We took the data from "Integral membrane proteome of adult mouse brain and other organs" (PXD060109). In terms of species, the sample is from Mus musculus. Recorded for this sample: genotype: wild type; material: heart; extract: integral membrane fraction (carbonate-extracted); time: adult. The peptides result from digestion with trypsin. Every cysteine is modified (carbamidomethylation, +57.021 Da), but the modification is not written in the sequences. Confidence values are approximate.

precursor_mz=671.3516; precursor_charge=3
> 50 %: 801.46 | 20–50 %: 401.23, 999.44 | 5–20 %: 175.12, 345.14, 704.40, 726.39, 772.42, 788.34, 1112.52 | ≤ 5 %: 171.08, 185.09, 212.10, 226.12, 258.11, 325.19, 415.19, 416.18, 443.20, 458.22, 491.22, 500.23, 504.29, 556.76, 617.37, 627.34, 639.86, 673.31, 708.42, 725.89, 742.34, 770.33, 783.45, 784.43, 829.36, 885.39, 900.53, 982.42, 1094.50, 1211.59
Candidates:
* [Formyl]-AASGTKEDPNLVPSISNKR, likely, 80%
* none of these, long shot, 20%
Interpreted peaks: 171.08 = b2; 175.12 = y1; 185.09 = internal PS; 212.10 = internal PN; 258.11 = b3; 325.19 = internal PNL; 401.23 = y7++; 416.18 = b5; 443.20 = b9++; 491.22 = b10-H2O++; 500.23 = b10++; 504.29 = y4; 556.76 = b11++; 617.37 = y5; 673.31 = b7; 704.40 = y6; 725.89 = y13-H2O++; 770.33 = b8-H2O; 783.45 = y7-H2O; 784.43 = y7-NH3; 788.34 = b8; 801.46 = y7; 885.39 = b9; 900.53 = y8; 982.42 = b10-NH3; 999.44 = b10; 1094.50 = b11-H2O; 1112.52 = b11; 1211.59 = b12